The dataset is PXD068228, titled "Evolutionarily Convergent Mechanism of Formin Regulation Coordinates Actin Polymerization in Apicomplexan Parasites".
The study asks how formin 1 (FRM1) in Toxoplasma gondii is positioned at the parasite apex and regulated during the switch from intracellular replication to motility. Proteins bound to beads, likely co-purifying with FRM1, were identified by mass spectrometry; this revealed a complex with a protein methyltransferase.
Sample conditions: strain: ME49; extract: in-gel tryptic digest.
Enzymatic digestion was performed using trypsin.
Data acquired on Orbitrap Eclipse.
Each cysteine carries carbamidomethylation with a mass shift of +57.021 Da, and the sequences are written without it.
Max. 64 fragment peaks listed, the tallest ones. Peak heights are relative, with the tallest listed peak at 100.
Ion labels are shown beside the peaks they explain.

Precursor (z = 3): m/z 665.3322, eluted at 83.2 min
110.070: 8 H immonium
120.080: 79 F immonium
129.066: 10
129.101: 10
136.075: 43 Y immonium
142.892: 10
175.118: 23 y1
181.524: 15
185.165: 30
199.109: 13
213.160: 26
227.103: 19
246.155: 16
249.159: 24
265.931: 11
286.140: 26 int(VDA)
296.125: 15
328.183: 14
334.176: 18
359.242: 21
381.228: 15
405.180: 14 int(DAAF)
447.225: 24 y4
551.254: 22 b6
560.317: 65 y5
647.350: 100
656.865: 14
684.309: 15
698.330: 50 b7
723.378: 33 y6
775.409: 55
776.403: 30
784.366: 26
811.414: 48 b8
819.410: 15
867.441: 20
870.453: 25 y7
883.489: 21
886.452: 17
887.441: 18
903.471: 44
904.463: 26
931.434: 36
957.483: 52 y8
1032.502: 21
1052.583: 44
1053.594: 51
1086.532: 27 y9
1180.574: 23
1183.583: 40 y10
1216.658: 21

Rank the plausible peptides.
GHVDAAFLPESFYLSQGR (99%)
Likely co-fragmented peptide: VLDMANGLFEQQSNSLAR, charge 3, m/z 665.00; its peaks: 213.16 -> b2, 246.16 -> y2, 359.24 -> y3, 647.35 -> y6, 775.41 -> y7, 903.47 -> y8